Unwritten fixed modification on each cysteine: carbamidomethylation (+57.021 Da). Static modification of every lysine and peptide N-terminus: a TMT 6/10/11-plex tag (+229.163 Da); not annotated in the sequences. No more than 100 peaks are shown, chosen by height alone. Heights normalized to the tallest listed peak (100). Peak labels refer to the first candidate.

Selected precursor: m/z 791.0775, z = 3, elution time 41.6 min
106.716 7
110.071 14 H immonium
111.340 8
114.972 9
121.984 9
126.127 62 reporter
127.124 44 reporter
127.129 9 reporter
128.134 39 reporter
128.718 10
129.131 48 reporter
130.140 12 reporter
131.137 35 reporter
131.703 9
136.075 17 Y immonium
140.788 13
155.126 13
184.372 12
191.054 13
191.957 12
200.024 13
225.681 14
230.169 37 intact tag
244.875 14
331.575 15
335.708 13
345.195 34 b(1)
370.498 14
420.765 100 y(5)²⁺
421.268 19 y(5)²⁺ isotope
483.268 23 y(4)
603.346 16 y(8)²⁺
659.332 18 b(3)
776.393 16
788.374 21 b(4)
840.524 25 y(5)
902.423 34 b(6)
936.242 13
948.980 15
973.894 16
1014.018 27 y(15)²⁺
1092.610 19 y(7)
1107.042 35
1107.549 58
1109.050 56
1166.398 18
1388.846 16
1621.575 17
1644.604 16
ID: DWQEGGYTIHDKPNPR (0.99)
Elemental formula: C100[13C]8H161N27[15N]2O31
Explained intensity: 58%
Cleavages seen: 8 of 15
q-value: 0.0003
Species: Felis catus
Residues whose order the peaks leave open: W2-Q3, Y7-T8, H10-D11, P13-R16

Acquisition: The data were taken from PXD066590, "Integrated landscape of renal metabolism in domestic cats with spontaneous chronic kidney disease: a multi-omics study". The sample was sourced from Felis catus. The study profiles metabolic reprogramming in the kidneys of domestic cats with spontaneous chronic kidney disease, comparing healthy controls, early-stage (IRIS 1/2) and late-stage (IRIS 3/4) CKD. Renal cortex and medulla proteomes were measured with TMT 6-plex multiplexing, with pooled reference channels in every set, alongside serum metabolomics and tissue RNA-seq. Conditions of this sample: material: kidney cortex. Cleavage enzyme: trypsin. Instrument of acquisition: Orbitrap Fusion Lumos.